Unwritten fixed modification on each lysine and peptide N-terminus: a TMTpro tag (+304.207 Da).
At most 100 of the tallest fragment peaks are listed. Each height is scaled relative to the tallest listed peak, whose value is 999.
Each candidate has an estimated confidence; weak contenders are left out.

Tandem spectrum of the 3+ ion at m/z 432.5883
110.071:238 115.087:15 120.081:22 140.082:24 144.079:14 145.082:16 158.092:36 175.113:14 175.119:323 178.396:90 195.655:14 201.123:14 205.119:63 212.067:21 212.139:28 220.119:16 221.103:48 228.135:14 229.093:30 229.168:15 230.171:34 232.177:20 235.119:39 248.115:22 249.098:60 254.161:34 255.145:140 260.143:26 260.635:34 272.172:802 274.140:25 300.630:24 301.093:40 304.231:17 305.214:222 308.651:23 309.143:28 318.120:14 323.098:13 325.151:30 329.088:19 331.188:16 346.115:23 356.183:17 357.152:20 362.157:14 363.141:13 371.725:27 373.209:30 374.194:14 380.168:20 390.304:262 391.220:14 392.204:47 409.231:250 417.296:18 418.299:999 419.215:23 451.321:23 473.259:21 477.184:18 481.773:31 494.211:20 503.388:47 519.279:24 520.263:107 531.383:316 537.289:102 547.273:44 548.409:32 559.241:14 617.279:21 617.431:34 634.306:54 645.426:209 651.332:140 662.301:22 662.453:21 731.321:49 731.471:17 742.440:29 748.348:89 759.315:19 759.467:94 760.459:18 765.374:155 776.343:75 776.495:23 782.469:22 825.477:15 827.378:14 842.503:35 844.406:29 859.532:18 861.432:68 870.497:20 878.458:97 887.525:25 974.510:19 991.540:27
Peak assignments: y1 (175.119) | y2 (272.172) | y3 (409.231) | y3++ (205.119) | y4 (537.289) | y5 (651.332) | y6 (765.374) | y7 (878.458) | b1 (418.299) | b2 (531.383) | b3 (645.426) | b4 (759.467) | b5 (887.525) | y1-NH3 (158.092) | y2-H2O (254.161) | y2-NH3 (255.145) | y3-H2O (391.220) | y3-NH3 (392.204) | y4-H2O (519.279) | y4-NH3 (520.263) | y4-NH3++ (260.635) | y5-NH3 (634.306) | y6-NH3 (748.348) | y7-NH3 (861.432) | b4-NH3 (742.440) | b5-NH3 (870.497) | a1 (390.304) | a2 (503.388) | a3 (617.431) | a4 (731.471) | a5 (859.532) | LN internal (228.135) | NN internal (229.093) | HP internal (235.119) | NNQ internal (357.152) | NQH internal (380.168) | NNQH internal (494.211) | H immonium (110.071) | cleaved tag (305.214)
Assignment: LLNNQHPR (firm)
Mods: only the fixed ones
Elemental formula: C50[13C]7H95N17[15N]2O15
Monoisotopic mass: 1294.7431 Da
Precursor error: +0.0 ppm
Backbone bonds with an ion: 7 of 7
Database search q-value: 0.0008
Source protein: Regulator of calcineurin 2 (RCN2, Q12044)
Protein positions: 94-101
Precursor neutral mass: 1294.743 Da
Residues whose order the peaks leave open: none

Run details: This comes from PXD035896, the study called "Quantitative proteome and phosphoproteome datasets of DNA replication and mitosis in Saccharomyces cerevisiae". organism=Saccharomyces cerevisiae. Sample details: strain: W303; material: cells; genotype: wild type; medium: YEPD (yeast extract, peptone, glucose); method: TMT isobaric labelling. The digestion used trypsin. The method of fragmentation was HCD.